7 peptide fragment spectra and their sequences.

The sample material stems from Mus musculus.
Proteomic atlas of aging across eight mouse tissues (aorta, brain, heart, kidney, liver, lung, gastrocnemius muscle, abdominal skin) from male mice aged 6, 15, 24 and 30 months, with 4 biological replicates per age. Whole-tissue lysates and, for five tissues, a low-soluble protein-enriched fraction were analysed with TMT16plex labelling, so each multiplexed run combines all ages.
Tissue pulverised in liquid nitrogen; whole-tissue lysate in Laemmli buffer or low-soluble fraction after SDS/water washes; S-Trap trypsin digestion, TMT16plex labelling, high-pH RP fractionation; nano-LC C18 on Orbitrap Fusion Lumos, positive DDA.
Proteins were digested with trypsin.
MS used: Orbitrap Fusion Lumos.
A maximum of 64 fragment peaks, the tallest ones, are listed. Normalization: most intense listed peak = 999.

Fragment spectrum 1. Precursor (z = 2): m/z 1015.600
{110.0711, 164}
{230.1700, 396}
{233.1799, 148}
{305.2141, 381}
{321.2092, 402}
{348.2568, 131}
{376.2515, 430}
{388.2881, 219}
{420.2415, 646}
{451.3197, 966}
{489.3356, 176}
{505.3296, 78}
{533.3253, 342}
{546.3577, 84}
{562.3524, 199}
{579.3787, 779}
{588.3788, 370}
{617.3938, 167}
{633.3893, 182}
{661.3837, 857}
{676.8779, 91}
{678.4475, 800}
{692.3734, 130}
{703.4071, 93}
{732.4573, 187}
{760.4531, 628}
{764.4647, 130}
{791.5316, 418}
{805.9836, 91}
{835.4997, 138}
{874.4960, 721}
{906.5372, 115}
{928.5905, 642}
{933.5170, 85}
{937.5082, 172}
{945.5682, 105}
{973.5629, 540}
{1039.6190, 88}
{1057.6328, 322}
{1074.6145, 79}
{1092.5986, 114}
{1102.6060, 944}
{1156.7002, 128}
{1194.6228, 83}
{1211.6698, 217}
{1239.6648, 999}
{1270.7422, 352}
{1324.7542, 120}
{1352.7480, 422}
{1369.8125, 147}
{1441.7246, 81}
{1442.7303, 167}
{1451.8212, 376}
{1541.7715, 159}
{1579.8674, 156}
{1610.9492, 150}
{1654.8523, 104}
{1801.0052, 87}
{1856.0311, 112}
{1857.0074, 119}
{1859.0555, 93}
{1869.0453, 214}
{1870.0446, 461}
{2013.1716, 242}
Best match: (tmtpro)-DLQVNVEHLVQK(tmtpro), confident
Annotated peaks:
{110.0711, 164} Imm-H
{230.1700, 396} ?
{233.1799, 148} ?
{305.2141, 381} whole tag
{321.2092, 402} ?
{348.2568, 131} ?
{376.2515, 430} ?
{388.2881, 219} ?
{420.2415, 646} b1
{451.3197, 966} y1
{489.3356, 176} ?
{505.3296, 78} a2
{533.3253, 342} b2
{546.3577, 84} ?
{562.3524, 199} y2-17
{579.3787, 779} y2
{588.3788, 370} ?
{617.3938, 167} ?
{633.3893, 182} a3
{661.3837, 857} b3
{676.8779, 91} b9^2
{678.4475, 800} y3
{692.3734, 130} ?
{703.4071, 93} ?
{732.4573, 187} a4
{760.4531, 628} b4
{764.4647, 130} ?
{791.5316, 418} y4
{805.9836, 91} y11^2
{835.4997, 138} ?
{874.4960, 721} b5
{906.5372, 115} ?
{928.5905, 642} y5
{933.5170, 85} ?
{937.5082, 172} ?
{945.5682, 105} a6
{973.5629, 540} b6
{1039.6190, 88} y6-18
{1057.6328, 322} y6
{1074.6145, 79} a7
{1092.5986, 114} ?
{1102.6060, 944} b7
{1156.7002, 128} y7
{1194.6228, 83} ?
{1211.6698, 217} a8
{1239.6648, 999} b8
{1270.7422, 352} y8
{1324.7542, 120} a9
{1352.7480, 422} b9
{1369.8125, 147} y9
{1441.7246, 81} ?
{1442.7303, 167} ?
{1451.8212, 376} b10
{1541.7715, 159} ?
{1579.8674, 156} b11
{1610.9492, 150} y11
{1654.8523, 104} ?
{1801.0052, 87} ?
{1856.0311, 112} ?
{1857.0074, 119} ?
{1859.0555, 93} ?
{1869.0453, 214} ?
{1870.0446, 461} ?
{2013.1716, 242} ?

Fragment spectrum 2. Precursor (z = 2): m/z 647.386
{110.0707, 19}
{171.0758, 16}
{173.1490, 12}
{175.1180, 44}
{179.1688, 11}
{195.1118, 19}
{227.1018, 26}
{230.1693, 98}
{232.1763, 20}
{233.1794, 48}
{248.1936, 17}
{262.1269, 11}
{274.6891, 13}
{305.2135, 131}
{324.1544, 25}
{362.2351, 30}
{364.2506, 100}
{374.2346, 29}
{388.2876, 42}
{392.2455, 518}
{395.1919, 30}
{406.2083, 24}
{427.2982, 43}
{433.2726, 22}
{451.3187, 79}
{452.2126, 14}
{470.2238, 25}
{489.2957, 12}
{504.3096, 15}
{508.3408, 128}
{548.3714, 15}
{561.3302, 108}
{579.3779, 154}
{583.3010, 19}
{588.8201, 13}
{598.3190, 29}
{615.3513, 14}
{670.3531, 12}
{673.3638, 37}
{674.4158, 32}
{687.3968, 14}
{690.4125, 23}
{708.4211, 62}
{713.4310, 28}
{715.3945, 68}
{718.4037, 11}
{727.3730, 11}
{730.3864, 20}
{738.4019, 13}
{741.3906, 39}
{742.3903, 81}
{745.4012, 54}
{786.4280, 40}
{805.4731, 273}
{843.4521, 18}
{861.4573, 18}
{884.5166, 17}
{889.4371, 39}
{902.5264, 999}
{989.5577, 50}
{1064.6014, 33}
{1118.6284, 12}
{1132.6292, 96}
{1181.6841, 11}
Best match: (tmtpro)-SPPEAGK(tmtpro), confident
Annotated peaks:
{110.0707, 19} ?
{171.0758, 16} ?
{173.1490, 12} ?
{175.1180, 44} ?
{179.1688, 11} ?
{195.1118, 19} PP internal
{227.1018, 26} PE internal
{230.1693, 98} ?
{232.1763, 20} ?
{233.1794, 48} ?
{248.1936, 17} ?
{262.1269, 11} ?
{274.6891, 13} ?
{305.2135, 131} whole tag
{324.1544, 25} PPE internal
{362.2351, 30} ?
{364.2506, 100} a1
{374.2346, 29} ?
{388.2876, 42} ?
{392.2455, 518} b1
{395.1919, 30} PPEA internal
{406.2083, 24} ?
{427.2982, 43} ?
{433.2726, 22} ?
{451.3187, 79} y1
{452.2126, 14} PPEAG internal
{470.2238, 25} ?
{489.2957, 12} b2
{504.3096, 15} ?
{508.3408, 128} y2
{548.3714, 15} ?
{561.3302, 108} ?
{579.3779, 154} y3
{583.3010, 19} ?
{588.8201, 13} ?
{598.3190, 29} ?
{615.3513, 14} ?
{670.3531, 12} ?
{673.3638, 37} ?
{674.4158, 32} ?
{687.3968, 14} a4
{690.4125, 23} y4-18
{708.4211, 62} y4
{713.4310, 28} ?
{715.3945, 68} b4
{718.4037, 11} ?
{727.3730, 11} ?
{730.3864, 20} ?
{738.4019, 13} ?
{741.3906, 39} ?
{742.3903, 81} ?
{745.4012, 54} ?
{786.4280, 40} b5
{805.4731, 273} y5
{843.4521, 18} b6
{861.4573, 18} ?
{884.5166, 17} y6-18
{889.4371, 39} ?
{902.5264, 999} y6
{989.5577, 50} ?
{1064.6014, 33} ?
{1118.6284, 12} ?
{1132.6292, 96} ?
{1181.6841, 11} ?

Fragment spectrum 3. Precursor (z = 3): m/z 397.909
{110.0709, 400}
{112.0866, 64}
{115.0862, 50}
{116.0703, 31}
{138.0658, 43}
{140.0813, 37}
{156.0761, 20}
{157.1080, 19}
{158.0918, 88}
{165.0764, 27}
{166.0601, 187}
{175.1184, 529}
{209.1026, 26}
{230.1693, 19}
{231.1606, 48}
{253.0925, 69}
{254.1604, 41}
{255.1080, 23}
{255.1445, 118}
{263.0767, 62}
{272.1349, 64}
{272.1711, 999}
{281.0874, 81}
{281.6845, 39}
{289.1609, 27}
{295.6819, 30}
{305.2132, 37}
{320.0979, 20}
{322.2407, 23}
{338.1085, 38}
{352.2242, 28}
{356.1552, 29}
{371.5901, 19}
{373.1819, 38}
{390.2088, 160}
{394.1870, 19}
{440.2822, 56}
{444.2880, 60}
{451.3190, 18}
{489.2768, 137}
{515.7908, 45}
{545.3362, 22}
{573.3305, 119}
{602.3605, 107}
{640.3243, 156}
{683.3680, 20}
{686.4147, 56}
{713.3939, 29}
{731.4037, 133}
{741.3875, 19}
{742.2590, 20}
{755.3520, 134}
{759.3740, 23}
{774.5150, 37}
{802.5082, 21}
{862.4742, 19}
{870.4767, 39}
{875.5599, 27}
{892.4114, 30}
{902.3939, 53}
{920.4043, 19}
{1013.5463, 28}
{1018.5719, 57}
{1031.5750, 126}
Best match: (tmtpro)-RELVTNR, confident
Annotated peaks:
{110.0709, 400} ?
{112.0866, 64} Imm-R-17
{115.0862, 50} ?
{116.0703, 31} ?
{138.0658, 43} ?
{140.0813, 37} ?
{156.0761, 20} ?
{157.1080, 19} y1-18
{158.0918, 88} y1-17
{165.0764, 27} ?
{166.0601, 187} ?
{175.1184, 529} y1
{209.1026, 26} ?
{230.1693, 19} ?
{231.1606, 48} b1^2
{253.0925, 69} ?
{254.1604, 41} ?
{255.1080, 23} ?
{255.1445, 118} ?
{263.0767, 62} ?
{272.1349, 64} y2-17
{272.1711, 999} ?
{281.0874, 81} ?
{281.6845, 39} ?
{289.1609, 27} y2
{295.6819, 30} b2^2
{305.2132, 37} whole tag
{320.0979, 20} ?
{322.2407, 23} ?
{338.1085, 38} ?
{352.2242, 28} b3^2
{356.1552, 29} ?
{371.5901, 19} ?
{373.1819, 38} y3-17
{390.2088, 160} y3
{394.1870, 19} ?
{440.2822, 56} ?
{444.2880, 60} ?
{451.3190, 18} ?
{489.2768, 137} y4
{515.7908, 45} ?
{545.3362, 22} ?
{573.3305, 119} b2-17
{602.3605, 107} y5
{640.3243, 156} ?
{683.3680, 20} ?
{686.4147, 56} b3-17
{713.3939, 29} y6-18
{731.4037, 133} y6
{741.3875, 19} ?
{742.2590, 20} ?
{755.3520, 134} ?
{759.3740, 23} ?
{774.5150, 37} a4
{802.5082, 21} b4
{862.4742, 19} ?
{870.4767, 39} ?
{875.5599, 27} ?
{892.4114, 30} ?
{902.3939, 53} ?
{920.4043, 19} ?
{1013.5463, 28} ?
{1018.5719, 57} ?
{1031.5750, 126} ?

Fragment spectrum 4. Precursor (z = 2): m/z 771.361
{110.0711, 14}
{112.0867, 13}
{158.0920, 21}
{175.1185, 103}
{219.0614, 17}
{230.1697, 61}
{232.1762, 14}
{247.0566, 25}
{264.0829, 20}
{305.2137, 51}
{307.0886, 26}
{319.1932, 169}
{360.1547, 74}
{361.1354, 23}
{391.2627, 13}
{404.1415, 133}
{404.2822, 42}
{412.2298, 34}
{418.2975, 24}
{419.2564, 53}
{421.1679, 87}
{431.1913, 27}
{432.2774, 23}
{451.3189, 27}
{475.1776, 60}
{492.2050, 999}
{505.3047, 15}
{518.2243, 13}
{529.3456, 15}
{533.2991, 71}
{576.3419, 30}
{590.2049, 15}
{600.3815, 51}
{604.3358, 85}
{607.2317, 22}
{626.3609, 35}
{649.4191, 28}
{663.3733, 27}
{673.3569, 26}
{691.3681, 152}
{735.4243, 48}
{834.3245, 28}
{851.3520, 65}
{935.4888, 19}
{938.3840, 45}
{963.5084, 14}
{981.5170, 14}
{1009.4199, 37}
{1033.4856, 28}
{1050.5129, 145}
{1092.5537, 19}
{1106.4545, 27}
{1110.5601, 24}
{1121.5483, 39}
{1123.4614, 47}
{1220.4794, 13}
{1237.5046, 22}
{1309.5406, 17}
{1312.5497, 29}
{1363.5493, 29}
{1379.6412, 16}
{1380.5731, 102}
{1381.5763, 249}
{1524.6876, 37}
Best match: [+304.2071]-NNASPFDAPC[+45.9877]R, probable
Annotated peaks:
{110.0711, 14} ?
{112.0867, 13} Imm-R-17
{158.0920, 21} y1-17
{175.1185, 103} y1
{219.0614, 17} PC[+45.9877]-28 internal
{230.1697, 61} ?
{232.1762, 14} ?
{247.0566, 25} PC[+45.9877] internal
{264.0829, 20} ?
{305.2137, 51} whole tag
{307.0886, 26} y2-17
{319.1932, 169} ?
{360.1547, 74} PFD internal
{361.1354, 23} ?
{391.2627, 13} a1
{404.1415, 133} y3-17
{404.2822, 42} ?
{412.2298, 34} ?
{418.2975, 24} ?
{419.2564, 53} b1
{421.1679, 87} y3
{431.1913, 27} PFDA internal
{432.2774, 23} ?
{451.3189, 27} ?
{475.1776, 60} y4-17
{492.2050, 999} y4
{505.3047, 15} a2
{518.2243, 13} ?
{529.3456, 15} ?
{533.2991, 71} b2
{576.3419, 30} a3
{590.2049, 15} y5-17
{600.3815, 51} ?
{604.3358, 85} b3
{607.2317, 22} y5
{626.3609, 35} ?
{649.4191, 28} ?
{663.3733, 27} a4
{673.3569, 26} b4-18
{691.3681, 152} b4
{735.4243, 48} ?
{834.3245, 28} y7-17
{851.3520, 65} y7
{935.4888, 19} b6
{938.3840, 45} y8
{963.5084, 14} ?
{981.5170, 14} ?
{1009.4199, 37} y9
{1033.4856, 28} b7-17
{1050.5129, 145} b7
{1092.5537, 19} ?
{1106.4545, 27} ?
{1110.5601, 24} ?
{1121.5483, 39} b8
{1123.4614, 47} y10
{1220.4794, 13} ?
{1237.5046, 22} ?
{1309.5406, 17} ?
{1312.5497, 29} ?
{1363.5493, 29} ?
{1379.6412, 16} ?
{1380.5731, 102} ?
{1381.5763, 249} ?
{1524.6876, 37} ?

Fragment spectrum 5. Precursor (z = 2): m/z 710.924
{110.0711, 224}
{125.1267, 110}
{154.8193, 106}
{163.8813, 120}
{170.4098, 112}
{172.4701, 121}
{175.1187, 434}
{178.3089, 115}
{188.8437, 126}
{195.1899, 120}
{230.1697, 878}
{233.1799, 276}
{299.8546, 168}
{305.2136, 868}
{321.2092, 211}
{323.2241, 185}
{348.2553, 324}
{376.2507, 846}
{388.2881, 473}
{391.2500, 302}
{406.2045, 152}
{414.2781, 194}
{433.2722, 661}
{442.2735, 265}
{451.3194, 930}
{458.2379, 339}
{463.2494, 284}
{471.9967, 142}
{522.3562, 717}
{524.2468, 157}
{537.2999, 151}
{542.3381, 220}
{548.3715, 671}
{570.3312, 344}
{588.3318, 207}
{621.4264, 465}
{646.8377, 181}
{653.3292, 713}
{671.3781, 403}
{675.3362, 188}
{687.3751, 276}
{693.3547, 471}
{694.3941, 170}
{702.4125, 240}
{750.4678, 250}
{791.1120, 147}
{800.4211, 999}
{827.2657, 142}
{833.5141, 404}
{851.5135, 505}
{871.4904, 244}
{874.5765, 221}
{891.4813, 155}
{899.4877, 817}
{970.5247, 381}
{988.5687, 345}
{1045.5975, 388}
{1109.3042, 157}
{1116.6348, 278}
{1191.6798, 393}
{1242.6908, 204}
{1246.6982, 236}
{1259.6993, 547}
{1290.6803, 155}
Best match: (tmtpro)-AGHTEVAK(tmtpro), confident
Annotated peaks:
{110.0711, 224} Imm-H
{125.1267, 110} ?
{154.8193, 106} ?
{163.8813, 120} ?
{170.4098, 112} ?
{172.4701, 121} ?
{175.1187, 434} ?
{178.3089, 115} ?
{188.8437, 126} ?
{195.1899, 120} ?
{230.1697, 878} ?
{233.1799, 276} ?
{299.8546, 168} ?
{305.2136, 868} whole tag
{321.2092, 211} ?
{323.2241, 185} ?
{348.2553, 324} a1
{376.2507, 846} b1
{388.2881, 473} ?
{391.2500, 302} ?
{406.2045, 152} ?
{414.2781, 194} ?
{433.2722, 661} b2
{442.2735, 265} ?
{451.3194, 930} y1
{458.2379, 339} ?
{463.2494, 284} ?
{471.9967, 142} ?
{522.3562, 717} y2
{524.2468, 157} ?
{537.2999, 151} ?
{542.3381, 220} a3
{548.3715, 671} ?
{570.3312, 344} b3
{588.3318, 207} ?
{621.4264, 465} y3
{646.8377, 181} ?
{653.3292, 713} ?
{671.3781, 403} b4
{675.3362, 188} ?
{687.3751, 276} ?
{693.3547, 471} ?
{694.3941, 170} ?
{702.4125, 240} prec-17^2
{750.4678, 250} y4
{791.1120, 147} ?
{800.4211, 999} b5
{827.2657, 142} ?
{833.5141, 404} ?
{851.5135, 505} y5
{871.4904, 244} a6
{874.5765, 221} ?
{891.4813, 155} ?
{899.4877, 817} b6
{970.5247, 381} b7
{988.5687, 345} y6
{1045.5975, 388} y7
{1109.3042, 157} ?
{1116.6348, 278} ?
{1191.6798, 393} ?
{1242.6908, 204} ?
{1246.6982, 236} ?
{1259.6993, 547} ?
{1290.6803, 155} ?

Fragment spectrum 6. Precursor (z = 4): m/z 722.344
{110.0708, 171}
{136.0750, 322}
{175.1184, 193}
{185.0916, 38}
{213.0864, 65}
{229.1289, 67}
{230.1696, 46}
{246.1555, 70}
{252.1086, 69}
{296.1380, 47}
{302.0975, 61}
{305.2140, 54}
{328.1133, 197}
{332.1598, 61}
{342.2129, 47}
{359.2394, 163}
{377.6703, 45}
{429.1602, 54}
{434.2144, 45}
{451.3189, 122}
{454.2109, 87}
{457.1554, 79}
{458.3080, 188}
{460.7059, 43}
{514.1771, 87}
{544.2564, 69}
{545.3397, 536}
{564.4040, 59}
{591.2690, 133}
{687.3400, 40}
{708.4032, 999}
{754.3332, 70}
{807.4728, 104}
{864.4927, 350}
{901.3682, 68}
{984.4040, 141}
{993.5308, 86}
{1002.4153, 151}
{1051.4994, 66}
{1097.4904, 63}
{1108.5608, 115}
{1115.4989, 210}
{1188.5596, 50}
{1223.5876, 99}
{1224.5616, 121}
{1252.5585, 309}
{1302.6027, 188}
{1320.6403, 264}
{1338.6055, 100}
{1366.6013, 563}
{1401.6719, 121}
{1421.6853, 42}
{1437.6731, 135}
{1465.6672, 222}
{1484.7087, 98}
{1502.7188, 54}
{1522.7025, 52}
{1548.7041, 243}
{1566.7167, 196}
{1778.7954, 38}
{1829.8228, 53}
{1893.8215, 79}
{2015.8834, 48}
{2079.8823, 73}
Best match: [+304.2071]-C[+45.9877]HYM[+15.9949]TIHNVTPDDEGVYSVIAR, probable
Annotated peaks:
{110.0708, 171} Imm-H
{136.0750, 322} Imm-Y
{175.1184, 193} y1
{185.0916, 38} PD-28 internal
{213.0864, 65} PD internal
{229.1289, 67} y2-17
{230.1696, 46} ?
{246.1555, 70} y2
{252.1086, 69} HN internal
{296.1380, 47} b2^2
{302.0975, 61} DEG internal
{305.2140, 54} whole tag
{328.1133, 197} PDD internal
{332.1598, 61} ?
{342.2129, 47} y3-17
{359.2394, 163} y3
{377.6703, 45} b3^2
{429.1602, 54} TPDD internal
{434.2144, 45} ?
{451.3189, 122} ?
{454.2109, 87} b1
{457.1554, 79} PDDE internal
{458.3080, 188} y4
{460.7059, 43} ?
{514.1771, 87} PDDEG internal
{544.2564, 69} ?
{545.3397, 536} y5
{564.4040, 59} ?
{591.2690, 133} b2
{687.3400, 40} ?
{708.4032, 999} y6
{754.3332, 70} b3
{807.4728, 104} y7
{864.4927, 350} y8
{901.3682, 68} b4
{984.4040, 141} b5-18
{993.5308, 86} y9
{1002.4153, 151} b5
{1051.4994, 66} b6-64
{1097.4904, 63} b6-18
{1108.5608, 115} y10
{1115.4989, 210} b6
{1188.5596, 50} b7-64
{1223.5876, 99} y11
{1224.5616, 121} a7
{1252.5585, 309} b7
{1302.6027, 188} b8-64
{1320.6403, 264} y12
{1338.6055, 100} a8
{1366.6013, 563} b8
{1401.6719, 121} b9-64
{1421.6853, 42} y13
{1437.6731, 135} a9
{1465.6672, 222} b9
{1484.7087, 98} ?
{1502.7188, 54} b10-64
{1522.7025, 52} ?
{1548.7041, 243} b10-18
{1566.7167, 196} b10
{1778.7954, 38} b12
{1829.8228, 53} b13-64
{1893.8215, 79} b13
{2015.8834, 48} b15-64
{2079.8823, 73} b15

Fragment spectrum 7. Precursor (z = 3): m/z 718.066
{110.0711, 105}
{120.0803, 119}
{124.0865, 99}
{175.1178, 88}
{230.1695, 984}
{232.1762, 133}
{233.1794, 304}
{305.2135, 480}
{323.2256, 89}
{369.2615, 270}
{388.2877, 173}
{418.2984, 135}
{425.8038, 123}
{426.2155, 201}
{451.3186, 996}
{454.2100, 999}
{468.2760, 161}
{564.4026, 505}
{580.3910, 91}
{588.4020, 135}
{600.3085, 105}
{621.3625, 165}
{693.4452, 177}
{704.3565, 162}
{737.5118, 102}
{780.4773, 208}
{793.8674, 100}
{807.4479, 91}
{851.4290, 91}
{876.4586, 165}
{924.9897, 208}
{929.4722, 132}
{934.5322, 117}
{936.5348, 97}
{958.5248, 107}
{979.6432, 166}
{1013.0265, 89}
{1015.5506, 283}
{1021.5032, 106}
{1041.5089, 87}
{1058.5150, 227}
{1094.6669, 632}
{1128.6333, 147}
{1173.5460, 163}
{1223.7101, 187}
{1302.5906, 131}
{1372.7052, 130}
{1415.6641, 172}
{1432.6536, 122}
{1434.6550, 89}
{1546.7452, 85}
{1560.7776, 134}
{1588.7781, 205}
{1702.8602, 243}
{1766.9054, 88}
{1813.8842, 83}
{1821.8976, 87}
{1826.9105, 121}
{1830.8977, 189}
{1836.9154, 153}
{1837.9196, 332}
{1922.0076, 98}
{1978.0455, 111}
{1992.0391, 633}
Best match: [+304.2071]-K[+304.2071]LEDEC[+45.9877]SELK[+304.2071], probable
Annotated peaks:
{110.0711, 105} ?
{120.0803, 119} ?
{124.0865, 99} ?
{175.1178, 88} ?
{230.1695, 984} ?
{232.1762, 133} ?
{233.1794, 304} ?
{305.2135, 480} whole tag
{323.2256, 89} ?
{369.2615, 270} b1^2
{388.2877, 173} ?
{418.2984, 135} ?
{425.8038, 123} b2^2
{426.2155, 201} ?
{451.3186, 996} y1
{454.2100, 999} ?
{468.2760, 161} ?
{564.4026, 505} y2
{580.3910, 91} ?
{588.4020, 135} ?
{600.3085, 105} ?
{621.3625, 165} ?
{693.4452, 177} y3
{704.3565, 162} ?
{737.5118, 102} b1
{780.4773, 208} y4
{793.8674, 100} ?
{807.4479, 91} ?
{851.4290, 91} b9^2
{876.4586, 165} ?
{924.9897, 208} ?
{929.4722, 132} y5
{934.5322, 117} ?
{936.5348, 97} ?
{958.5248, 107} ?
{979.6432, 166} b3
{1013.0265, 89} ?
{1015.5506, 283} ?
{1021.5032, 106} ?
{1041.5089, 87} ?
{1058.5150, 227} y6
{1094.6669, 632} b4
{1128.6333, 147} ?
{1173.5460, 163} y7
{1223.7101, 187} b5
{1302.5906, 131} y8
{1372.7052, 130} b6
{1415.6641, 172} y9
{1432.6536, 122} ?
{1434.6550, 89} ?
{1546.7452, 85} ?
{1560.7776, 134} a8
{1588.7781, 205} b8
{1702.8602, 243} ?
{1766.9054, 88} ?
{1813.8842, 83} ?
{1821.8976, 87} ?
{1826.9105, 121} ?
{1830.8977, 189} ?
{1836.9154, 153} ?
{1837.9196, 332} ?
{1922.0076, 98} ?
{1978.0455, 111} ?
{1992.0391, 633} ?